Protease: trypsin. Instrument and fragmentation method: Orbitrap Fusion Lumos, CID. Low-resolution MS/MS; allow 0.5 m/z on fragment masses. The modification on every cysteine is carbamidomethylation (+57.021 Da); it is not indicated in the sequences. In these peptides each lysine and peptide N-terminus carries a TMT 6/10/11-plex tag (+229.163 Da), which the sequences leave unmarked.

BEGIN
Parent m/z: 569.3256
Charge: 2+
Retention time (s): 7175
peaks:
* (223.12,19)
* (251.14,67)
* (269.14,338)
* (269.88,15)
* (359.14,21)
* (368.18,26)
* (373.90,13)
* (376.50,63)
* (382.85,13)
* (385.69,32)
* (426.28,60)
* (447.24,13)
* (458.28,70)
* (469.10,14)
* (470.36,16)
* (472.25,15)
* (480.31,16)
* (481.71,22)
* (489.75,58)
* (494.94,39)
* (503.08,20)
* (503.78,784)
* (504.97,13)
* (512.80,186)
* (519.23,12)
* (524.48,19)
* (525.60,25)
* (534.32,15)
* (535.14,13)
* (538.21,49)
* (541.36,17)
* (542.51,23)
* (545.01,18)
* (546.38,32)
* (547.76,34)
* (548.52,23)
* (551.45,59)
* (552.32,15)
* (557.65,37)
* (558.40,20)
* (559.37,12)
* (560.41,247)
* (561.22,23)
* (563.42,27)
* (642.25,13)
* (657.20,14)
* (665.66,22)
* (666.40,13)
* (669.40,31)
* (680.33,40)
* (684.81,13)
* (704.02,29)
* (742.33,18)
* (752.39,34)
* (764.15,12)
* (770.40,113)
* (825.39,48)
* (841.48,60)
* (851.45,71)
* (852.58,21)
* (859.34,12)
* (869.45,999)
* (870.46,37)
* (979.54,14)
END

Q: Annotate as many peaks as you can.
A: 869.45 = b6, 503.78 = b7^2, 269.14 = y2, 560.41 = precursor-H2O^2, 770.40 = b5, 851.45 = b6-H2O, 458.28 = b2, 251.14 = y2-H2O, 841.48 = a6, 680.33 = y6, 870.46 = b6 13C, 752.39 = b5-H2O, 669.40 = b4, 368.18 = y3, 359.14 = b1

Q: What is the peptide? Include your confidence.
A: EVPNTVHL
Posterior probability: 0.99
Also possible: -

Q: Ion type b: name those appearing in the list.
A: b1, b2, b4, b5, b6 and b7.

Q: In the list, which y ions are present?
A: y2, y3 and y6.